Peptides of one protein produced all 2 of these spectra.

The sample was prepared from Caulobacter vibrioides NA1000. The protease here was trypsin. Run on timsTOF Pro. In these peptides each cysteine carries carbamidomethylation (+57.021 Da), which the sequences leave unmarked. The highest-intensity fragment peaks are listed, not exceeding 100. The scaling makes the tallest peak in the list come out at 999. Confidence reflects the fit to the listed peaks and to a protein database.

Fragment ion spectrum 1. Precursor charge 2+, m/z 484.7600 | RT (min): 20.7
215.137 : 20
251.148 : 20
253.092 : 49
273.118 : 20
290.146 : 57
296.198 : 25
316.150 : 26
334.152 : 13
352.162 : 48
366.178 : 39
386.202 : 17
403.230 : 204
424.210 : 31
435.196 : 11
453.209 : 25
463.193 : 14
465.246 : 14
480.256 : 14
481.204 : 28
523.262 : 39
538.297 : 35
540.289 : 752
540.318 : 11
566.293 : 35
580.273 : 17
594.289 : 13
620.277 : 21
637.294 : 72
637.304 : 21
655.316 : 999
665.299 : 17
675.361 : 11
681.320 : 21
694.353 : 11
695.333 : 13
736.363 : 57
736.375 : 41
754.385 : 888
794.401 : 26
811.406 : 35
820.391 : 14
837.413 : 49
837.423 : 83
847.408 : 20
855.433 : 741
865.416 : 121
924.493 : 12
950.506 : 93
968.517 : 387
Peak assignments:
- 215.137: b2
- 251.148: HL internal
- 253.092: DH internal
- 273.118: y2-NH3
- 290.146: y2
- 296.198: b3-H2O
- 316.150: TVD internal
- 352.162: VDH internal
- 366.178: DHL internal
- 386.202: y3-NH3
- 403.230: y3
- 453.209: TVDH internal
- 465.246: VDHL internal
- 481.204: DHLD internal
- 523.262: y4-NH3
- 538.297: a5
- 540.289: y4
- 566.293: b5
- 637.304: y5-H2O
- 655.316: y5
- 736.375: y6-H2O
- 754.385: y6
- 794.401: b7
- 837.423: y7-H2O
- 855.433: y7
- 968.517: precursor
Putative peptide: LTVDHLDR
Estimated probability: 99%

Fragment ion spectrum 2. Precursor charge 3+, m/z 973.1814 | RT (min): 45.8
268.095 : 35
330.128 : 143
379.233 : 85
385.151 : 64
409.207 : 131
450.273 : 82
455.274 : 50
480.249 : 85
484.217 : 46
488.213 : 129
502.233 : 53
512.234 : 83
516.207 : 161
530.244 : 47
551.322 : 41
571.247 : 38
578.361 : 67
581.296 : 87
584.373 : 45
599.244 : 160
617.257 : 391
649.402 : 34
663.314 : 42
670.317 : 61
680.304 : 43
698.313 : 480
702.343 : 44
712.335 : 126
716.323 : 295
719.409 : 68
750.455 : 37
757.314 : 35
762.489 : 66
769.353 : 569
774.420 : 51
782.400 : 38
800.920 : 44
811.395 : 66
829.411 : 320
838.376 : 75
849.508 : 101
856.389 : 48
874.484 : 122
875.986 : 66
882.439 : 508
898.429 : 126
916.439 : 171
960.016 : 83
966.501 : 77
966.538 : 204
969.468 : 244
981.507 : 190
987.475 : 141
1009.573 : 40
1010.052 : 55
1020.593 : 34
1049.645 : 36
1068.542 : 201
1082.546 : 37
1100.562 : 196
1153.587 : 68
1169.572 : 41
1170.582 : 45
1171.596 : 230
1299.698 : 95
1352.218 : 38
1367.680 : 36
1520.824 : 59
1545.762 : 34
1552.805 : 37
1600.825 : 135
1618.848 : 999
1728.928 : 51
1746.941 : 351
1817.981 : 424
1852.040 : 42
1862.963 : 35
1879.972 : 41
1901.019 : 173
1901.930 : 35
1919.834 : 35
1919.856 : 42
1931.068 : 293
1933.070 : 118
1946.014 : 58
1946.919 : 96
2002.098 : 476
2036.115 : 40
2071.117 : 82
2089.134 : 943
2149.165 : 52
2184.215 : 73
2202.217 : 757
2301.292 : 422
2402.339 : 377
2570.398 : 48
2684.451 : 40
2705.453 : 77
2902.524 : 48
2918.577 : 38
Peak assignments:
- 330.128: b3
- 379.233: PPLA internal
- 409.207: y3
- 450.273: PPLAA internal
- 480.249: y4
- 488.213: a4
- 502.233: VDWT internal
- 516.207: b4
- 551.322: PPLAAT internal
- 581.296: y5
- 599.244: b5-H2O
- 617.257: b5
- 698.313: b6-H2O
- 712.335: y6
- 716.323: b6
- 769.353: y7
- 800.920: y16-H2O++
- 811.395: b7-H2O
- 829.411: b7
- 882.439: y8
- 898.429: b8-H2O
- 916.439: b8
- 960.016: b19-H2O++
- 969.468: b9-H2O
- 981.507: y9
- 987.475: b9
- 1010.052: b20-NH3++
- 1068.542: y10
- 1082.546: b10-H2O
- 1100.562: b10
- 1153.587: b11-H2O
- 1169.572: y11
- 1170.582: y11 isotope
- 1171.596: b11
- 1299.698: b12
- 1352.218: y26++
- 1600.825: y16-H2O
- 1618.848: y16
- 1728.928: y17-H2O
- 1746.941: y17
- 1817.981: y18
- 1931.068: y19
- 2002.098: y20
- 2036.115: b20
- 2071.117: y21-H2O
- 2089.134: y21
- 2149.165: b21
- 2184.215: y22-H2O
- 2202.217: y22
- 2301.292: y23
- 2402.339: y24
- 2570.398: y25-H2O
Putative peptide: DVDWTVLSAIAKPPLAATSVIGMTAFDK
Estimated probability: 99%

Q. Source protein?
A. TonB-dependent outer membrane channel HutA (hutA, A0A0H3CA06).

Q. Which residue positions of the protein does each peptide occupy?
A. LTVDHLDR (272-279), DVDWTVLSAIAKPPLAATSVIGMTAFDK (280-307).

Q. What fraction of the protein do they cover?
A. In residues: 36 of 733, or 5%.